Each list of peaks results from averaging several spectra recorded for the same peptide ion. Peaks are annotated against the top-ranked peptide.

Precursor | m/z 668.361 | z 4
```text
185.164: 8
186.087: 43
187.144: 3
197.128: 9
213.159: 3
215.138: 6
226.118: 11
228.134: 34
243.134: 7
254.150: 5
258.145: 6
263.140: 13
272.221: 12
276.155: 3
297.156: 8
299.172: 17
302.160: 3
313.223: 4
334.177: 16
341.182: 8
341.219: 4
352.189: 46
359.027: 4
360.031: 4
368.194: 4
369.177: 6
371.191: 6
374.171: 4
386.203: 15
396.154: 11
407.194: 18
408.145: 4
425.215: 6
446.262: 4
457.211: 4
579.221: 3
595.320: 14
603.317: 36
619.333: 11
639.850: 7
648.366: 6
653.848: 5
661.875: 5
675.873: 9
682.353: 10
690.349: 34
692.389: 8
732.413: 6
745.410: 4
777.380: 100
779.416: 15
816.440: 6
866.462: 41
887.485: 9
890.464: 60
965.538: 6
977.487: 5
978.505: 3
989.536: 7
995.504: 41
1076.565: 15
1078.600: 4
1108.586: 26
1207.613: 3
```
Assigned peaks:
276.155: y2
407.194: y3
603.317: y5
302.160: y5++
690.349: y6
777.380: y7
890.464: y8
989.536: y9
1076.565: y10
1207.613: y11
186.087: b2
299.172: b3
386.203: b4
682.353: b7
619.333: b12++
675.873: b13++
732.413: b14++
258.145: y2-H2O
368.194: b4-H2O
369.177: b4-NH3
185.164: internal VI-CO
197.128: internal PV
213.159: internal VI
215.138: internal EL-CO
226.118: internal PQ
228.134: internal NL
243.134: internal EL
297.156: internal PQA
371.191: internal SSPV
425.215: internal PQAQ
457.211: internal PVME
595.320: internal PQAQAV
ID: ANLSPQAQAVKELLMSVISSPVMEK
How sure: 0.99
PTMs: none
Chemical formula: C116H200N30O37S2
Share of listed intensity explained: 61%

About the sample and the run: The analysed material came from Escherichia coli. For these spectra the fragmentation method was HCD.